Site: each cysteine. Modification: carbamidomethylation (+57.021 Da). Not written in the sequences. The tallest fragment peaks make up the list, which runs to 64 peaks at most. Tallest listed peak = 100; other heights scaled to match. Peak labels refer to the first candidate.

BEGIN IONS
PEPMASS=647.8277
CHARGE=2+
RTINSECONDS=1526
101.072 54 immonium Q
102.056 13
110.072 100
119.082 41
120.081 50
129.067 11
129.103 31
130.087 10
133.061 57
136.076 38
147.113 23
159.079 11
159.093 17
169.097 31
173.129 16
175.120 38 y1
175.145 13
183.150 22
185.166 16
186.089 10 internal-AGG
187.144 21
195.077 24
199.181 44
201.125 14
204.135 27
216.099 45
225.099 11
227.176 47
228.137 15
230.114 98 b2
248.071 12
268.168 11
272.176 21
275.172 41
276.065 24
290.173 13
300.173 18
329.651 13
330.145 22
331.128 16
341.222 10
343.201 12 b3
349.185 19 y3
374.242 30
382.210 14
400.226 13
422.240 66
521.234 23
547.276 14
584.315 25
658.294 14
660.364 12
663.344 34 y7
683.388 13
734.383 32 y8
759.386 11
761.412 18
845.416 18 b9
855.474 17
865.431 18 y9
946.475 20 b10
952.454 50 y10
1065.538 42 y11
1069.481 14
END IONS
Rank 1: TQLSMAGGVTSSR
How sure: 99%
Modified residues: none
Calculated mass: 1293.6347 Da
Precursor mass error: +4.7 ppm
Precursor neutral mass: 1293.641 Da

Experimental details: The protein sample was treated with trypsin for digestion. The data were collected using HCD fragmentation.